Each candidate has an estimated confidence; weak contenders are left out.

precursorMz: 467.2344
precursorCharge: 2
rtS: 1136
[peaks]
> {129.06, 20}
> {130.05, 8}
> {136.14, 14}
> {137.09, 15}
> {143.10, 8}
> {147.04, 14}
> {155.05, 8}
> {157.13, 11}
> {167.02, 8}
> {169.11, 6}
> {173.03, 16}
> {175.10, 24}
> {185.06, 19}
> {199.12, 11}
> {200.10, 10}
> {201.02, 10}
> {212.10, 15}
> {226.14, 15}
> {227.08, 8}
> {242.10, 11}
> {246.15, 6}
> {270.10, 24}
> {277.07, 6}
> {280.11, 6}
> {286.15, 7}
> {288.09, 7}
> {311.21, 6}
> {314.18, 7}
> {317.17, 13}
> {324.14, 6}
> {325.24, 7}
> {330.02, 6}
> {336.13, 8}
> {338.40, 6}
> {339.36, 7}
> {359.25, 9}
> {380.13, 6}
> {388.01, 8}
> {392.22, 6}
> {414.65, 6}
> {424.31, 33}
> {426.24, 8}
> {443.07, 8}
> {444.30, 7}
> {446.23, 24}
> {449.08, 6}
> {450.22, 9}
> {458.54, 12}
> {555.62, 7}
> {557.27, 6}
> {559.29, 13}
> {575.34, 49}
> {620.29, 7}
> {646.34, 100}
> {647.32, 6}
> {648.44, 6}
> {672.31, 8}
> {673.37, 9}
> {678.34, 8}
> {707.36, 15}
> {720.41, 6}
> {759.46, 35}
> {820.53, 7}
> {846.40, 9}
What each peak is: [(157.13, "y1-H2O+"), (175.10, "y1+"), (270.10, "y2-H2O+"), (288.09, "y2+"), (426.24, "b4-H2O+"), (458.54, "p-H2O++"), (559.29, "b5+"), (646.34, "b6+"), (647.32, "b6+ iso1"), (759.46, "b7+")]
Peptide call: KADEDSIR (confidence 45%); else LASSGDDLR (confidence 5%)

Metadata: Biological source: Homo sapiens. Experimental condition: strain: HEK293 Flp-In T-REx; material: whole cell lysate; medium: SILAC DMEM high glucose with 10% dialyzed FBS; time: 72 h after siRNA transfection; silac mix: TRABD siRNA versus non-targeting siRNA. Digestion protease: trypsin. The instrument was Orbitrap Ascend, and the fragmentation method was HCD. Fragments were measured at unit resolution, so match them within 0.5 m/z.